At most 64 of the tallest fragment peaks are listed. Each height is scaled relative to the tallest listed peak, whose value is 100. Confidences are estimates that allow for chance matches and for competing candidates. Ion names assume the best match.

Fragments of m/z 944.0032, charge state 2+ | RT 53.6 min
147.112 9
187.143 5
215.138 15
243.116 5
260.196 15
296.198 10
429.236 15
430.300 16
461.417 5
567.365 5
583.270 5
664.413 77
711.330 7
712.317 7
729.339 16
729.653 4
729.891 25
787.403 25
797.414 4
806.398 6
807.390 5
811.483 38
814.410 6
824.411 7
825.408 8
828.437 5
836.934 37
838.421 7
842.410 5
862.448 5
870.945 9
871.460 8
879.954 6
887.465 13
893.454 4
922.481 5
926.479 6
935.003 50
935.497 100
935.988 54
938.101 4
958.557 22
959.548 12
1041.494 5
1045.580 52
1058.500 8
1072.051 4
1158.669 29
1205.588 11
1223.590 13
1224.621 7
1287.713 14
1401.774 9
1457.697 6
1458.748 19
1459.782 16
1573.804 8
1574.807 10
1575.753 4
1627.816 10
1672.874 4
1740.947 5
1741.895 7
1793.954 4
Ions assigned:
* 147.112 = y(1) +K
* 260.196 = y(2) +L
* 430.300 = y(4) +GI
* 567.365 = y(5) +H
* 664.413 = y(6) +P
* 811.483 = y(7) +F
* 958.557 = y(8) +F
* 1045.580 = y(9) +S
* 1158.669 = y(10) +L
* 1287.713 = y(11) +E
* 1401.774 = y(12) +N
* 1458.748 = y(13) +G
* 729.891 = y(13)++
* 1573.804 = y(14) +D
* 787.403 = y(14)++
* 1672.874 = y(15) +V
* 836.934 = y(15)++
* 887.465 = y(16)++ +T
* 215.138 = b(2) +LT
* 429.236 = b(4) +VD
* 729.339 = b(7) +GNE
* 842.410 = b(8) +L
* 1223.590 = b(11) +SFF
* 1457.697 = b(13) +PH
* 1627.816 = b(15) +GI
* 814.410 = b(15)++
* 870.945 = b(16)++ +L
* 828.437 = y(15)-NH3++
* 296.198 = b(3)-H2O
* 583.270 = b(6)-NH3
* 711.330 = b(7)-H2O
* 712.317 = b(7)-NH3
* 824.411 = b(8)-H2O
* 825.408 = b(8)-NH3
* 1058.500 = b(10)-H2O
* 1205.588 = b(11)-H2O
* 862.448 = b(16)-NH3++
* 187.143 = a(2)
* 935.003 = precursor-H2O++
* 935.497 = precursor-NH3++
* 1574.807 = y(14) isotope
Putative IDs:
#1 LTVDGNELSFFPHGILK, probability 99%
Chemical formula: C88H135N21O25
Monoisotopic mass: 1885.9938 Da
Precursor error: -1.0 ppm
Matched intensity: 80%
Stretches of unproven order: G14-I15

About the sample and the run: Sample details: run type: standard. Ion dissociation was performed by HCD. The sample consists of synthetic peptides.